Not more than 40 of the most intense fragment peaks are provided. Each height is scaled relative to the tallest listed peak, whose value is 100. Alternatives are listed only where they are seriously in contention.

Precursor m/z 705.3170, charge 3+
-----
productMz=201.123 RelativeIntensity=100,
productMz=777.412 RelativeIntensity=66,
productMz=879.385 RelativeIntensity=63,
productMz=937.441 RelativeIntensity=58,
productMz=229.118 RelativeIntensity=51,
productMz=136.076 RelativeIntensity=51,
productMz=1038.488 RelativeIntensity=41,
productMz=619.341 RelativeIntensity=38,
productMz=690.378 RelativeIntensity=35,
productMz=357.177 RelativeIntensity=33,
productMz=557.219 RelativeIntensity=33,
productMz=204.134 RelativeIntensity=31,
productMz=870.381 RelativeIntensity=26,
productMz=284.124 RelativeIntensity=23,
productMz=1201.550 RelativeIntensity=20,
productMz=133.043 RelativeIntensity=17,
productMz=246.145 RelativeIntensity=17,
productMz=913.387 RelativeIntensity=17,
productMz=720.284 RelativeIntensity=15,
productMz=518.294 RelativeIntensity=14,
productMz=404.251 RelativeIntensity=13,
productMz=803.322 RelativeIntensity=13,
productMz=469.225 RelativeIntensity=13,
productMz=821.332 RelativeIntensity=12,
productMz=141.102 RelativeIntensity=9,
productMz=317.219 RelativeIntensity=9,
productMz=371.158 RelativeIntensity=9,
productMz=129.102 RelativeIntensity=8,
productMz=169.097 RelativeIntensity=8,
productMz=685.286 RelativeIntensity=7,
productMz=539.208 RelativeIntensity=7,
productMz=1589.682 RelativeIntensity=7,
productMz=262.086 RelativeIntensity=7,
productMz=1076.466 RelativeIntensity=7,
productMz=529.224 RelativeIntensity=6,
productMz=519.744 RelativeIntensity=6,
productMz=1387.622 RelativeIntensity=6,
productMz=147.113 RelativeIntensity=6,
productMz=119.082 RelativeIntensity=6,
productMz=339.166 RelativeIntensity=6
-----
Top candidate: DLQPADSGEYTC(+57.02)SATNSLGK
How sure: 99%
Calculated monoisotopic mass: 2112.9270 Da
Precursor mass error: +1.0 ppm
Bond coverage: 15 of 19
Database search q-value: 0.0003
From protein: Sialic acid binding Ig like lectin 1 (Siglec1, A0ABK0M248)
Observed mass: 2112.929 Da
Residues the ladder does not order: D1-L2, P4-A5, D6-S7, G8-E9
Assignments: 201.123 -> a2; 777.412 -> y8; 879.385 -> y17²⁺; 937.441 -> y9; 229.118 -> b2; 136.076 -> imm(Y); 1038.488 -> y10; 619.341 -> y6; 690.378 -> y7; 357.177 -> b3; 557.219 -> internal-PADSGE; 204.134 -> y2; 870.381 -> y17-H2O²⁺; 284.124 -> internal-PAD; 1201.550 -> y11; 133.043 -> imm(C(cam)); 913.387 -> b9; 518.294 -> y5; 404.251 -> y4; 469.225 -> y9²⁺; 141.102 -> internal-PA-CO; 317.219 -> y3; 371.158 -> internal-PADS; 129.102 -> y1-H2O; 169.097 -> internal-PA; 1589.682 -> y15; 262.086 -> internal-TC(+57.02); 519.744 -> y10²⁺; 1387.622 -> y13; 147.113 -> y1; 339.166 -> b3-H2O

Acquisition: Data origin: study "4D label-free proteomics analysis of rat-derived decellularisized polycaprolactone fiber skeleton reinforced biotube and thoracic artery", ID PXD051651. The analysed material came from Rattus norvegicus. Conditions of this sample: material: decellularized polycaprolactone fiber reinforced biotube. Proteolysis was carried out with trypsin. How were the spectra acquired? On Orbitrap Fusion, using HCD.